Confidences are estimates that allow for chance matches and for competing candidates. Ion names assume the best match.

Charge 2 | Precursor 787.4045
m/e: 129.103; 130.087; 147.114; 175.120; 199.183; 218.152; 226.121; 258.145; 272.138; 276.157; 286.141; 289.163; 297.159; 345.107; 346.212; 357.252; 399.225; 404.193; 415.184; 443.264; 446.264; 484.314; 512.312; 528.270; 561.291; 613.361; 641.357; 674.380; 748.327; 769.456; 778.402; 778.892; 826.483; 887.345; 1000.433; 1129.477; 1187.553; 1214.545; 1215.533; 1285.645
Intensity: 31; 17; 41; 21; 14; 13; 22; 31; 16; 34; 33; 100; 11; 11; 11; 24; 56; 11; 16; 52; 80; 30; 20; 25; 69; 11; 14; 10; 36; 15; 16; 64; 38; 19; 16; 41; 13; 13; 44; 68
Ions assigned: y1 at 175.12, internal-SIG at 258.15, y2-NH3 at 272.14, internal-GLD at 286.14, y2 at 289.16, internal-IGLD at 399.23, y3 at 404.19, y6 at 748.33, prec-H2O++ at 778.40, prec-NH3++ at 778.89, b8 at 826.48, b12 at 1285.65
Potential peptides:
* RLASIGLDNTEDNR (prob. 90%)
Mods: none
Monoisotopic mass: 1572.7856 Da
Precursor mass error: +5.6 ppm
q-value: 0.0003

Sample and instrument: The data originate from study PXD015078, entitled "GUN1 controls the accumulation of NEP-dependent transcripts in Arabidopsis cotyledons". Source species: Arabidopsis thaliana. Sample conditions: strain: Col-0; genotype: wild type; material: seedlings (cotyledons); treatment: lincomycin; time: 6 days after sowing; extract: soluble protein fraction. Digested with trypsin. Note that the instrument was Q Exactive.